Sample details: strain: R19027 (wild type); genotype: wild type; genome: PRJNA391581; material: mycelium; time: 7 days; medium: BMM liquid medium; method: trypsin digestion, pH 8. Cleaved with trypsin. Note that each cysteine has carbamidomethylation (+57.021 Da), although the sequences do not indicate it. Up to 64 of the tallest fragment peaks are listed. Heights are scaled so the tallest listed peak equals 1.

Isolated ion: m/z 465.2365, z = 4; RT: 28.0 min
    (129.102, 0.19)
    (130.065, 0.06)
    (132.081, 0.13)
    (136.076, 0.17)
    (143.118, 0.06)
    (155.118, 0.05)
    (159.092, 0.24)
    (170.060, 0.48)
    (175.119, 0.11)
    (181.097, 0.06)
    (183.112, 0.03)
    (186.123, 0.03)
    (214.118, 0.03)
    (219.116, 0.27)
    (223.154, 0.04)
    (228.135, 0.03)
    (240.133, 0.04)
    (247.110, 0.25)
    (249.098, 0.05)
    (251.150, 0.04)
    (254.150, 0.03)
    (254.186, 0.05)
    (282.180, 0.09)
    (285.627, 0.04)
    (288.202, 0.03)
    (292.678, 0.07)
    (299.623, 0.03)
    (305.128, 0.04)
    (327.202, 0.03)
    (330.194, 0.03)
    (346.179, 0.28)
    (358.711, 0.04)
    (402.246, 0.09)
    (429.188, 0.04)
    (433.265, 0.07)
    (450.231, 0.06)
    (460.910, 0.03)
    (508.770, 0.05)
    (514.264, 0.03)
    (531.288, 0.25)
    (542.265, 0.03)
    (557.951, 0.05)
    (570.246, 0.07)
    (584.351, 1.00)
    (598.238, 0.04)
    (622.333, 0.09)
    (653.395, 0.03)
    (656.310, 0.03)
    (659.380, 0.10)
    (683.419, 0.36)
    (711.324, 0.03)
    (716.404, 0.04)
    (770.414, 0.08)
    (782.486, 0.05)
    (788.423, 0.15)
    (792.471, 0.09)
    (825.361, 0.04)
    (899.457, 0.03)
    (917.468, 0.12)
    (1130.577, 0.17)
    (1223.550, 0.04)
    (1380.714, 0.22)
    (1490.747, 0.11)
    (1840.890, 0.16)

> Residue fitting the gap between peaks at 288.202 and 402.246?
The residue mass of asparagine (N) is 114.043, which matches the gap of 114.044.

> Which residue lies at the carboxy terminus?
Arginine, R.

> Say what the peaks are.
175.119 (y1 +R), 288.202 (y2 +L), 402.246 (y3 +N), 531.288 (y4 +E), 659.380 (y5 +K), 330.194 (y5^2), 788.423 (y6 +E), 917.468 (y7 +E), 508.770 (y8^2 +V), 1130.577 (y9 +N), 622.333 (y10^2 +L), 1380.714 (y11 +H), 460.910 (y11^3), 557.951 (y13^3 +YQ), 514.264 (y4-NH3), 770.414 (y6-H2O), 899.457 (y7-H2O), 450.231 (y7-H2O^2), 598.238 (b4-NH3), 299.623 (b4-NH3^2), 711.324 (b5-NH3), 825.361 (b6-NH3), 327.202 (int LNV), 429.188 (int YQH), 136.076 (imm(Y)), 159.092 (imm(W))

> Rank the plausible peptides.
WYQHLNVEEKENLR - firm
Further peaks fit a co-eluting peptide: M(ox)VVPQALR (2+, m/z 465.26): 247.110 (b2), 346.179 (b3), 584.351 (y5), 683.419 (y6), 782.486 (y7)